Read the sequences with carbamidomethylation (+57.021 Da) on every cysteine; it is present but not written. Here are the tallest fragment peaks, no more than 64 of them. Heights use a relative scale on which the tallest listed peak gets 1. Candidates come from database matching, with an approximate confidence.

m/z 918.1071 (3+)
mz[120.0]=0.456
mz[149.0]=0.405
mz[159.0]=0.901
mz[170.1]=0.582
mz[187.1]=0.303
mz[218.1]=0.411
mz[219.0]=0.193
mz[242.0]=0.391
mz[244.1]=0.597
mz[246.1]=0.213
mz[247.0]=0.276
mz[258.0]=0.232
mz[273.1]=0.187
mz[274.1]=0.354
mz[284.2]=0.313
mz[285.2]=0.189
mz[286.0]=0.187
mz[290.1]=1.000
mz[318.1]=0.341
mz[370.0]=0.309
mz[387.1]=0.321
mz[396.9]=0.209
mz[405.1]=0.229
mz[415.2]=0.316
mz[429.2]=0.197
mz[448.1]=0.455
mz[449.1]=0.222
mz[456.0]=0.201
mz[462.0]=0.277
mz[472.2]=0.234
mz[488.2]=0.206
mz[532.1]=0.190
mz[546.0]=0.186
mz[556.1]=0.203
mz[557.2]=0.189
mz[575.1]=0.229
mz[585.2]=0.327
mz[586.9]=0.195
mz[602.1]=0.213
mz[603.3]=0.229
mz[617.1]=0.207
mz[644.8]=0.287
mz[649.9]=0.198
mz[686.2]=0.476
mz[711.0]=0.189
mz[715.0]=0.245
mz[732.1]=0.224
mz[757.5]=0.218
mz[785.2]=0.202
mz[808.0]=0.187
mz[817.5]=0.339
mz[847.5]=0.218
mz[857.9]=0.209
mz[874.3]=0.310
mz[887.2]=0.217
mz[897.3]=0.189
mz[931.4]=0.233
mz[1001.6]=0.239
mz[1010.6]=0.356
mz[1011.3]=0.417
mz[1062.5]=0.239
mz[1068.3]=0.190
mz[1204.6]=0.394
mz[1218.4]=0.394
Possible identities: {"WMSTLLCLLGSASGFEDVVTHWDK": "fairly high"}
Modified residues: only the fixed ones | Chemical formula: C124H186N30O37S2 | Calculated monoisotopic mass: 2751.3037 Da | Explained intensity: 35% | Bonds covered: 10 of 23
Fragment matches: y3 = 448.1, y4 = 585.2, y5 = 686.2, y6 = 785.2, y16^2 = 874.3, y17^2 = 931.4, y18^2 = 1011.3, y22^2 = 1218.4, b2 = 318.1, b3 = 405.1, b6 = 732.1, b13^2 = 711.0, b3-H2O = 387.1, b4-H2O = 488.2, a2 = 290.1, imm(F) = 120.0, imm(W) = 159.0

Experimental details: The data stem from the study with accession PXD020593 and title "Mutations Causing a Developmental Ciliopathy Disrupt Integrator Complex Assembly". The study's record names Drosophila melanogaster and Homo sapiens. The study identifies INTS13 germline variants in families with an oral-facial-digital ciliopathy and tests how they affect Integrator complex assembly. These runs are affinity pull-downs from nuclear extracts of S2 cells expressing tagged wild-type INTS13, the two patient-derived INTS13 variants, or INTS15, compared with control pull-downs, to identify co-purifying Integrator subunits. Enzyme: trypsin. Source instrument: Orbitrap Fusion. Expect fragment mass errors of up to 0.5 m/z.